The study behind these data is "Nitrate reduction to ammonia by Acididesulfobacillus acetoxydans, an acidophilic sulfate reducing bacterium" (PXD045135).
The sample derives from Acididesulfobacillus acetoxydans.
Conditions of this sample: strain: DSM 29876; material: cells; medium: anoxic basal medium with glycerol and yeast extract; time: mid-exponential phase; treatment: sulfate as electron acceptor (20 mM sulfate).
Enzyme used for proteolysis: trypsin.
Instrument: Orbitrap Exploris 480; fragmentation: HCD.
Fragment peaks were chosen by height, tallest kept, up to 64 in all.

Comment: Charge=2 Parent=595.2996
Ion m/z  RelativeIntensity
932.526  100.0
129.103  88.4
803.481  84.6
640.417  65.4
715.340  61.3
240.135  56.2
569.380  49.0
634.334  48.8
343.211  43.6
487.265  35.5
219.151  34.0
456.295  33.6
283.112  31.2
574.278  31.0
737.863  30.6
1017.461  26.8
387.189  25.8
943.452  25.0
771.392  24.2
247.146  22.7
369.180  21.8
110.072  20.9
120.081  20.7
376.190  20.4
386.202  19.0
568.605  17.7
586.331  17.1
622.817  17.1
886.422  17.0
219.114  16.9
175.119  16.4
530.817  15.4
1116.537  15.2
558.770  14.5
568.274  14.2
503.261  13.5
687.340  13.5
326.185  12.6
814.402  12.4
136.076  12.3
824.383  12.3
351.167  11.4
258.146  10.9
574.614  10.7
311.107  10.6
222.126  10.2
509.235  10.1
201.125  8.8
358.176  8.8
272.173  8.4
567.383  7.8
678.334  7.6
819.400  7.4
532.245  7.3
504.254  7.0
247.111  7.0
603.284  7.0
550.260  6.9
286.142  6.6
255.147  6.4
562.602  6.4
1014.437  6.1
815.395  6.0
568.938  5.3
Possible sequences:
- FVEVPDGEAAR - 0.99
PTMs: none
Formula: C52H80N14O18
Monoisotopic mass: 1188.5775 Da
Precursor error: +6.0 ppm
Share of listed intensity explained: 17%
Cleavages seen: 5 of 10
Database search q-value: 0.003
Species: Acididesulfobacillus acetoxydans
Peptide ends: one end was not made by the enzyme
Residues whose order the peaks leave open: F1-V2, P5-D6, G7-A10
Ion assignments: 175.119 = y1 +R, 503.261 = y5, 715.340 = y7 +PD, 358.176 = y7++, 814.402 = y8 +V, 943.452 = y9 +E, 247.146 = b2 +FV, 376.190 = b3 +E, 687.340 = b6 +VPD, 219.151 = a2, 120.081 = imm F